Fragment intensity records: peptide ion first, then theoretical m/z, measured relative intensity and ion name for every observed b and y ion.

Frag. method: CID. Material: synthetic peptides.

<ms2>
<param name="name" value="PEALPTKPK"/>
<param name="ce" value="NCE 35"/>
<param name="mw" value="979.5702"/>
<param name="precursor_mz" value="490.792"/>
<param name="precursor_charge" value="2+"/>
<peak_mz>227.103 244.166 285.684 298.140 342.226 372.261 377.745 411.224 417.740 442.266 473.308 508.277 570.361 609.324 683.445 737.419 754.482 834.472 883.525</peak_mz>
<h>230 70 20 350 10 20 30 370 30 60 160 20 1000 20 140 100 570 20 80</h>
<label>"b2" "y2" "y5 2+" "b3" "y6 2+" "y3" "y7 2+" "b4" "b8 2+" "y8 2+" "y4" "b5" "y5" "b6" "y6" "b7" "y7" "b8" "y8"</label>
</ms2>

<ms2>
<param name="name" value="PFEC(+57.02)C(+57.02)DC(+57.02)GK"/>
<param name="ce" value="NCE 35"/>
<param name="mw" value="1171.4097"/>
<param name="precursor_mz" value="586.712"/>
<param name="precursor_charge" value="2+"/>
<peak_mz>204.134 245.128 364.165 374.171 479.192 534.202 538.186 639.223 694.232 799.253 809.259 928.296 969.290 1026.311 1075.364</peak_mz>
<h>30 230 360 160 90 80 140 130 30 460 370 1000 40 20 230</h>
<label>"y2" "b2" "y3" "b3" "y4" "b4" "y8 2+" "y5" "b5" "y6" "b6" "y7" "b7" "b8" "y8"</label>
</ms2>

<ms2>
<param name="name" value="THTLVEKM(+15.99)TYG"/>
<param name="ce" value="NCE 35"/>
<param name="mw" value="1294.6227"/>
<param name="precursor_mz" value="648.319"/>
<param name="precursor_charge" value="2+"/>
<peak_mz>239.114 340.162 453.246 478.747 487.186 529.271 552.314 610.803 615.281 681.357 744.323 809.452 843.392 956.487 1057.535</peak_mz>
<h>287 103 69 23 34 161 172 1000 149 161 149 46 149 184 379</h>
<label>"b2" "b3" "b4" "b8 2+" "y4" "b9 2+" "b5" "b10 2+" "y5" "b6" "y6" "b7" "y7" "b8" "b9"</label>
</ms2>

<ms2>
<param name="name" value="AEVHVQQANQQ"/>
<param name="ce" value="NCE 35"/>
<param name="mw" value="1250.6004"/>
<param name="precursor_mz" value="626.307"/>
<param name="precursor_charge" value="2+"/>
<peak_mz>275.135 300.155 389.178 437.214 460.215 476.733 489.244 526.268 536.283 553.273 588.274 590.789 664.341 716.332 792.400 815.401 863.437 952.460 977.480 1051.528 1105.538</peak_mz>
<h>320 70 470 180 280 20 50 140 540 770 650 40 930 140 730 30 1000 40 620 40 910</h>
<label>"y2" "b3" "y3" "b4" "y4" "y8 2+" "b9 2+" "y9 2+" "b5" "b10 2+" "y5" "y10 2+" "b6" "y6" "b7" "y7" "b8" "y8" "b9" "y9" "b10"</label>
</ms2>

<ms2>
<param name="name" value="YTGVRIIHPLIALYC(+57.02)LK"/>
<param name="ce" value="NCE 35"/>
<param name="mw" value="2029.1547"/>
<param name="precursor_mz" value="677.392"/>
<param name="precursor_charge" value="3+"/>
<peak_mz>345.700 420.228 421.208 470.772 497.294 519.298 545.820 575.840 577.309 583.291 614.350 632.382 667.901 670.892 690.393 696.375 724.443 767.412 803.477 805.974 880.496 883.529 885.990 940.536 942.532 993.580 1090.633</peak_mz>
<h>36 55 18 345 36 218 673 491 146 182 91 491 236 164 36 236 127 455 109 109 655 200 164 1000 218 73 164</h>
<label>"b6 2+" "y3" "b4" "b8 2+" "y8 2+" "b9 2+" "y9 2+" "b10 2+" "b5" "y4" "y10 2+" "b11 2+" "b12 2+" "y11 2+" "b6" "y5" "b13 2+" "y6" "b7" "b14 2+" "y7" "y15 2+" "b15 2+" "b8" "b16 2+" "y8" "y9"</label>
</ms2>

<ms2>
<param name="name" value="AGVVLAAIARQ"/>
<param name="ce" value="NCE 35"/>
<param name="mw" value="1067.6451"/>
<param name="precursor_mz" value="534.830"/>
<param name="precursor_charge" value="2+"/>
<peak_mz>228.134 303.178 327.203 374.215 421.266 440.287 461.795 470.801 487.299 499.311 511.324 558.336 582.361 629.373 695.445 742.457 766.482 841.525 922.583</peak_mz>
<h>30 220 40 230 10 130 390 20 180 20 140 200 140 210 200 100 230 40 1000</h>
<label>"b3" "y2" "b4" "y3" "y8 2+" "b5" "b10 2+" "y9 2+" "y4" "y10 2+" "b6" "y5" "b7" "y6" "b8" "y7" "b9" "y8" "b10"</label>
</ms2>

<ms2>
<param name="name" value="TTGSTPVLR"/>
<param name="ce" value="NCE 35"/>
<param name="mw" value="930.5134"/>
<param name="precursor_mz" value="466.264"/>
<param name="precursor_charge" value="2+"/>
<peak_mz>175.119 203.103 347.156 415.740 448.204 484.324 585.372 672.404 729.425</peak_mz>
<h>167 333 83 62 604 292 125 62 1000</h>
<label>"y1" "b2" "b4" "y8 2+" "b5" "y4" "y5" "y6" "y7"</label>
</ms2>

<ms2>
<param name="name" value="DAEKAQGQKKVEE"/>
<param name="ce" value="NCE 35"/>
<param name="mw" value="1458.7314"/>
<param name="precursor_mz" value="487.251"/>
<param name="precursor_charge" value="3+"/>
<peak_mz>148.060 187.071 316.114 350.667 376.171 409.224 444.209 473.254 504.266 508.772 515.246 542.791 572.820 592.325 632.361 637.341 643.305 656.846 672.859 700.326 817.441</peak_mz>
<h>91 205 68 23 68 182 523 45 91 705 45 91 728 136 159 909 68 1000 159 23 91</h>
<label>"y1" "b2" "b3" "b7 2+" "y3" "y7 2+" "b4" "y8 2+" "y4" "y9 2+" "b5" "b10 2+" "y10 2+" "b11 2+" "y5" "y11 2+" "b6" "b12 2+" "y12 2+" "b7" "y7"</label>
</ms2>

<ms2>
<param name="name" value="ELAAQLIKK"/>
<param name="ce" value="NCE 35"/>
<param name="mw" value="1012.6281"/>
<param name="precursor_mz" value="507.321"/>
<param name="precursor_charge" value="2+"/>
<peak_mz>147.113 243.134 251.192 314.171 385.208 386.258 388.292 434.269 442.800 501.376 513.267 626.351 739.435 771.509 867.530 884.593</peak_mz>
<h>50 50 20 10 50 10 190 340 790 270 70 210 120 20 1000 30</h>
<label>"y1" "b2" "y4 2+" "b3" "b4" "y7 2+" "y3" "b8 2+" "y8 2+" "y4" "b5" "b6" "b7" "y7" "b8" "y8"</label>
</ms2>